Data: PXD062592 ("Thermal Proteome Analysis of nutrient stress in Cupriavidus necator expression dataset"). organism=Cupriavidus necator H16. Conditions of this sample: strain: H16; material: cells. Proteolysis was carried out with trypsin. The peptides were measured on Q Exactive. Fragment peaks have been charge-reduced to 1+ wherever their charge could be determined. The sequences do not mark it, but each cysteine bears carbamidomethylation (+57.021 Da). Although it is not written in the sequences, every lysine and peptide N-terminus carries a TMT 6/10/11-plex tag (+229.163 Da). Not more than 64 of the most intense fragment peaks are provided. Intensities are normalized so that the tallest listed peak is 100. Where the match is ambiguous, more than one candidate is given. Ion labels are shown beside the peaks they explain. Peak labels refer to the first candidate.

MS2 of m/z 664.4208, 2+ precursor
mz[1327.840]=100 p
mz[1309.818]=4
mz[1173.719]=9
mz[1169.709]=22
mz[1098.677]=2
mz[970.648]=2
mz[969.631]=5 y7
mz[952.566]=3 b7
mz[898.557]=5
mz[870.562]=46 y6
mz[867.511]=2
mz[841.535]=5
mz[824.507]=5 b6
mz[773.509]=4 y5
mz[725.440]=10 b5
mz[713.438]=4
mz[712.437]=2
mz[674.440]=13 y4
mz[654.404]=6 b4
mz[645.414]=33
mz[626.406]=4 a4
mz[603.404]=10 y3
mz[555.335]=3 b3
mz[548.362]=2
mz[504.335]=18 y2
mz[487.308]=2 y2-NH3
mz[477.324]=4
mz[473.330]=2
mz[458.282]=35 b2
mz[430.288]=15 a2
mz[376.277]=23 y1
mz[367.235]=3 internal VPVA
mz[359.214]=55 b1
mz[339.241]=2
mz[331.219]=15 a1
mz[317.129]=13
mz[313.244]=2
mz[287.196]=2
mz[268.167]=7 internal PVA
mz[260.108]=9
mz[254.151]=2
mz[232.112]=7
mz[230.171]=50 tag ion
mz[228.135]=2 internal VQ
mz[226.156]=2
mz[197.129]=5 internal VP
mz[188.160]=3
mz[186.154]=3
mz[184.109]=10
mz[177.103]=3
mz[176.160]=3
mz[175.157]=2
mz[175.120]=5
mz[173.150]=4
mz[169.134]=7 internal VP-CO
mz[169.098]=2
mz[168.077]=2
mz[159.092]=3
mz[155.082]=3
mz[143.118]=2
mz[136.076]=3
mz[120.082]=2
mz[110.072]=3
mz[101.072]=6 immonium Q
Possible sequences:
* EVPVAVQK - 0.99
Modifications: only the fixed ones | Chemical formula: C55[13C]8H108N12[15N]2O16 | Calculated mass: 1326.8277 Da | Matched intensity: 70% | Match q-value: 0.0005 | Measured neutral mass: 1326.827 Da